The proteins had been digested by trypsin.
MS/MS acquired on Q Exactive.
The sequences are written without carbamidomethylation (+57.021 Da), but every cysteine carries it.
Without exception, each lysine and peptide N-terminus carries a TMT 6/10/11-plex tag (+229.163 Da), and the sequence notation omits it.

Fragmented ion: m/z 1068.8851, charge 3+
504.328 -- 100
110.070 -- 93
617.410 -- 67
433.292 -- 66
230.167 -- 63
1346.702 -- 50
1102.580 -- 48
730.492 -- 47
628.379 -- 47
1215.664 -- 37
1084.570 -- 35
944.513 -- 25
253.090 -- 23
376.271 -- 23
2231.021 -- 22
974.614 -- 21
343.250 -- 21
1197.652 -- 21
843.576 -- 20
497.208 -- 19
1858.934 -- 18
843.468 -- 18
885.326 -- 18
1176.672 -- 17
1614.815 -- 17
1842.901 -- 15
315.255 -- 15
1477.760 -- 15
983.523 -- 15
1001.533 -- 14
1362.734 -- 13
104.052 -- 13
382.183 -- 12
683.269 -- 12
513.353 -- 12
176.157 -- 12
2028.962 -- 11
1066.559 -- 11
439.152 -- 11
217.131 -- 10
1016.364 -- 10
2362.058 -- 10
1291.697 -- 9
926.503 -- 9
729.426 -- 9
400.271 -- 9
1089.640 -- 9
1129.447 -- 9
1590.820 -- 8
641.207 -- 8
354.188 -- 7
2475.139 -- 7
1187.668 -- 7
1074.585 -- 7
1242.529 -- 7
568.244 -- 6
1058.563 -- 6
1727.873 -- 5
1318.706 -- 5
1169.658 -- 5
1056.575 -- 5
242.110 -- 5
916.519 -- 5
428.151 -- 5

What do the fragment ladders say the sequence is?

Precursor m/z 1068.8851, charge 3+, neutral mass 3203.633 Da.

y ladder as read from the C-terminus, with water plus a proton (19.018) as the base:
y1 376.271: +357.253 = K(+229.16)
y2 433.292: +57.021 = G
y3 504.328: +71.036 = A
y4 617.410: +113.082 = L/I
y5 730.492: +113.082 = L/I
y6 843.576: +113.084 = L/I
y7 974.614: +131.038 = M
y8 1089.640: +115.026 = D
y9 1176.672: +87.032 = S
y10 1291.697: +115.025 = D
y11 1362.734: +71.037 = A
y12 1477.760: +115.026 = D
y13 1614.815: +137.055 = H
y15 1858.934: +244.119 = maybe F + P, or L/I + M; order not shown
Spacing between the final y ion and MH+: 1345.71 = an unresolved gap

b ladder as read from the N-terminus, with a proton (1.007) as the base:
b1 343.250: +342.243 = L/I with the terminal +229.16
b2 400.271: +57.021 = G
b3 513.353: +113.082 = L/I
b4 628.379: +115.026 = D
b5 729.426: +101.047 = T
b6 843.468: +114.042 = N
b7 944.513: +101.045 = T
b8 1001.533: +57.020 = G
b9 1102.580: +101.047 = T
b10 1215.664: +113.084 = L/I
b11 1346.702: +131.038 = M
b13 1590.820: +244.118 = maybe F + P, or L/I + M; order not shown
b14 1727.873: +137.053 = H
b15 1842.901: +115.028 = D
b 2028.962: +186.061 = maybe W, or A + D, or E + G; order not shown
b 2231.021: +202.059 = maybe A + M, or D + S; order not shown
b 2362.058: +131.037 = M
b 2475.139: +113.081 = L/I

So far the sequence reads LGLDTNTGTLM<244.118>HDADSDMLLLAGK, with masses in place of the unread parts. I and L are not distinguished.

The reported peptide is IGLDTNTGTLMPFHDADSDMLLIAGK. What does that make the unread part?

The gap of 244.118 is PF, calculated 244.121.
Calculated mass 3203.661 Da; observed 3203.633 Da.

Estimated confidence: 99%
Assignments: 504.328 [y3], 110.070 [immonium H], 617.410 [y4], 433.292 [y2], 230.167 [tag ion], 1346.702 [b11], 1102.580 [b9], 730.492 [y5], 628.379 [b4], 1215.664 [b10], 1084.570 [b9-H2O], 944.513 [b7], 253.090 [HD internal], 376.271 [y1], 2231.021 [b19], 974.614 [y7], 343.250 [b1], 1197.652 [b10-H2O], 843.576 [y6], 497.208 [PFHD internal], 1858.934 [y15], 843.468 [b6], 1176.672 [y9], 1614.815 [y13], 1842.901 [b15], 315.255 [a1], 1477.760 [y12], 983.523 [b8-H2O], 1001.533 [b8], 1362.734 [y11], 104.052 [immonium M], 382.183 [PFH internal], 683.269 [PFHDAD internal], 513.353 [b3], 2028.962 [b17], 439.152 [HDAD internal], 2362.058 [b20], 1291.697 [y10], 926.503 [b7-H2O], 729.426 [b5], 400.271 [b2], 1089.640 [y8], 1590.820 [b13], 2475.139 [b21], 1187.668 [a10], 1074.585 [a9], 568.244 [PFHDA internal], 1727.873 [b14], 1318.706 [a11], 916.519 [a7]